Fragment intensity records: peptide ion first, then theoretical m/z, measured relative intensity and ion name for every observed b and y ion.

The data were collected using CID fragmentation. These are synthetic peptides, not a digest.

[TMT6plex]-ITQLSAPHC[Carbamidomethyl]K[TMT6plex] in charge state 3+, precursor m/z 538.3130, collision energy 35
385.713; 100% <y4++>
843.514; 46% <b6>
337.186; 32% <y3++>
376.276; 29% <y1>
770.418; 21% <y4>
772.477; 18% <b5>
673.365; 15% <y3>
521.289; 14% <y7++>
343.254; 10% <b1>
685.445; 10% <b4>
421.231; 9% <y5++>
464.747; 9% <y6++>
572.361; 9% <b3>
619.332; 9% <b9++>
635.842; 8% <y9++>
444.302; 4% <b2>
188.642; 1% <y1++>
841.455; 1% <y5>

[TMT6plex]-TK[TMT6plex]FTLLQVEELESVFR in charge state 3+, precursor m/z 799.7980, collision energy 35
645.913; 100% <b7++>
525.342; 34% <b5++>
824.490; 32% <b10++>
581.884; 27% <b6++>
1008.500; 27% <y8>
695.447; 25% <b8++>
1107.568; 20% <y9>
468.800; 19% <b4++>
759.968; 19% <b9++>
750.414; 17% <y6>
945.553; 17% <b12++>
508.288; 16% <y4>
879.457; 14% <y7>
881.032; 13% <b11++>
637.330; 12% <y5>
1235.627; 9% <y10>
781.925; 7% <y13++>
1162.760; 6% <b6>
1348.711; 6% <y11>
989.069; 5% <b13++>
418.276; 4% <b3++>
936.592; 4% <b4>
1049.676; 4% <b5>
1034.088; 3% <y15++>
1112.137; 3% <b15++>
322.187; 2% <y2>
344.742; 2% <b2++>
421.256; 2% <y3>
1290.819; 2% <b7>
504.753; 1% <y8++>
674.859; 1% <y11++>
688.476; 1% <b2>
835.544; 1% <b3>
1461.795; 1% <y12>

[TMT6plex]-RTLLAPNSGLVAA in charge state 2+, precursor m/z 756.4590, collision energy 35
676.417; 100% <b11++>
626.882; 85% <b10++>
711.935; 82% <b12++>
713.487; 24% <b4>
570.340; 12% <b9++>
784.524; 12% <b5>
728.394; 8% <y8>
1252.757; 6% <b10>
631.341; 4% <y7>
1139.673; 3% <b9>
498.314; 2% <b7++>
541.830; 2% <b8++>
600.403; 2% <b3>
912.515; 2% <y10>
995.620; 2% <b7>
799.431; 1% <y9>
1082.652; 1% <b8>

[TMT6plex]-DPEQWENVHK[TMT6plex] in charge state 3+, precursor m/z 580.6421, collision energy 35
513.335; 100% <y2>
699.351; 68% <b4>
376.276; 55% <y1>
257.171; 32% <y2++>
698.365; 32% <y9++>
571.292; 28% <b3>
345.197; 24% <b1>
726.446; 21% <y4>
682.825; 18% <b9++>
885.430; 18% <b5>
612.403; 15% <y3>
363.727; 12% <y4++>
1014.473; 11% <b6>
1128.516; 11% <b7>
1227.584; 11% <b8>
521.288; 8% <y6++>
306.705; 6% <y3++>
428.248; 6% <y5++>
855.489; 5% <y5>
442.250; 4% <b2>
649.838; 2% <y8++>
1041.568; 2% <y6>

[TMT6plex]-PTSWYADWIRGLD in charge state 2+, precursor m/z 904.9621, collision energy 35
1050.509; 100% <b7>
759.415; 97% <y6>
781.901; 77% <b11++>
838.443; 48% <b12++>
753.391; 22% <b10++>
864.445; 19% <b5>
701.382; 17% <b4>
874.442; 16% <y7>
935.482; 13% <b6>
1108.542; 13% <y9>
1236.589; 11% <b8>
945.479; 9% <y8>
515.303; 8% <b3>
741.854; 7% <y12++>
1294.621; 6% <y10>
1349.673; 6% <b9>
1381.654; 6% <y11>
428.271; 4% <b2>
573.336; 4% <y5>
1482.701; 4% <y12>
460.251; 3% <y4>
647.814; 1% <y10++>
691.330; 1% <y11++>

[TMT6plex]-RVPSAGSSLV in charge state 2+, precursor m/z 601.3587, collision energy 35
542.819; 100% <b9++>
486.277; 78% <b8++>
533.293; 34% <y6>
971.547; 23% <b8>
485.340; 17% <b2>
386.271; 12% <b1>
442.761; 12% <b7++>
717.378; 11% <y8>
884.515; 6% <b7>
370.734; 4% <b5++>
582.393; 4% <b3>
740.462; 4% <b5>
797.483; 4% <b6>
816.446; 4% <y9>
1084.631; 4% <b9>
231.170; 3% <y2>
399.245; 3% <b6++>
669.424; 3% <b4>
462.256; 2% <y5>

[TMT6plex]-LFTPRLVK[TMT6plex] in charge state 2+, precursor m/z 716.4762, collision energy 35
1089.698; 100% <y7>
376.276; 96% <y1>
490.323; 73% <b2>
688.423; 73% <b4>
591.370; 72% <b3>
343.254; 66% <b1>
841.582; 66% <y5>
942.630; 57% <y6>
1056.677; 51% <b7>
588.428; 42% <y3>
475.344; 27% <y2>
528.842; 21% <b7++>
844.524; 19% <b5>
545.353; 17% <y7++>
421.295; 16% <y5++>
422.766; 12% <b5++>
479.308; 12% <b6++>
471.819; 9% <y6++>
957.608; 9% <b6>
744.529; 5% <y4>
372.768; 2% <y4++>

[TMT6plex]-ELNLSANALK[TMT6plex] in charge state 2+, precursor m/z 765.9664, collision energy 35
586.340; 100% <b3>
832.509; 100% <y6>
376.276; 91% <y1>
359.213; 86% <b1>
699.424; 74% <b4>
745.477; 65% <y5>
1155.657; 65% <b9>
674.440; 64% <y4>
489.360; 63% <y2>
1059.636; 59% <y8>
945.593; 55% <y7>
472.297; 53% <b2>
1172.720; 52% <y9>
560.397; 50% <y3>
786.456; 48% <b5>
1042.573; 46% <b8>
857.493; 44% <b6>
586.864; 42% <y9++>
971.536; 41% <b7>
473.300; 10% <y7++>

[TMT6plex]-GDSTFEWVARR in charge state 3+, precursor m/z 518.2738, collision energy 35
576.301; 100% <y9++>
689.851; 89% <b10++>
344.206; 88% <y5++>
866.409; 74% <b6>
402.219; 59% <b2>
590.298; 36% <b4>
737.367; 31% <b5>
175.119; 25% <y1>
501.326; 20% <y4>
482.262; 10% <y7++>
489.251; 10% <b3>
687.405; 10% <y5>
1052.489; 10% <b7>
408.727; 8% <y6++>
251.166; 4% <y4++>
287.192; 3% <b1>
331.220; 3% <y2>
532.785; 3% <y8++>
633.815; 3% <y10++>
1151.557; 3% <b8>
1222.594; 3% <b9>
816.448; 2% <y6>

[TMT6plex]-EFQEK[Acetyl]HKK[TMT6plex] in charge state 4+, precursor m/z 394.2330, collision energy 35
470.793; 100% <y5++>
376.276; 42% <y1>
359.213; 41% <b1>
406.271; 32% <y4++>
400.219; 21% <b7+++>
506.281; 20% <b2>
356.884; 13% <y6+++>
534.822; 10% <y6++>
535.777; 10% <b6++>
271.183; 9% <y4+++>
504.371; 9% <y2>
321.218; 7% <y3++>
599.825; 5% <b7++>
314.197; 4% <y5+++>
467.248; 4% <b5++>
188.642; 3% <y1++>
252.689; 3% <y2++>
634.340; 3% <b3>
214.481; 2% <y3+++>
763.382; 2% <b4>
641.430; 1% <y3>

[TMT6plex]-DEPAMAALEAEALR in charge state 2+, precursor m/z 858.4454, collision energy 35
1242.651; 100% <y12>
474.240; 61% <b2>
345.197; 46% <b1>
915.444; 32% <b7>
559.320; 29% <y5>
773.370; 27% <b5>
1157.571; 27% <b9>
844.407; 24% <b6>
872.484; 22% <y8>
1357.651; 22% <b11>
1371.694; 22% <y13>
642.330; 20% <b4>
943.521; 20% <y9>
1028.528; 20% <b8>
359.240; 17% <y3>
801.446; 15% <y7>
1074.561; 15% <y10>
688.362; 12% <y6>
1145.598; 12% <y11>
571.292; 10% <b3>
621.829; 10% <y12++>
573.303; 7% <y11++>
686.350; 7% <y13++>
1228.608; 7% <b10>
1428.688; 7% <b12>
488.283; 5% <y4>
1541.772; 5% <b13>